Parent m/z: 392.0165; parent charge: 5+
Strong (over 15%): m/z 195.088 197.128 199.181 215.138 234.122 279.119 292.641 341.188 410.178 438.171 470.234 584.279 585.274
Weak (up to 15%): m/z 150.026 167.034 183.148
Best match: EILEAHKDPLIIGGEGHK
Assignment confidence: 35%
Not ruled out: EILEAHKDPLLIGGEGHK - 25%
Labelled peaks under the best match:
584.28	y6+
292.64	y6++
341.19	y3+
215.14	a2+
470.23	y4+
195.09	internal GH

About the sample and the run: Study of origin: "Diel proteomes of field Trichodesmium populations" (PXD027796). The sample: organism: Trichodesmium; material: colonies of mixed morphology; setting: open ocean surface, subtropical Atlantic; extract: SDS protein extract, tryptic digest. The proteins underwent trypsin digestion. The peptides were measured on Q Exactive HF.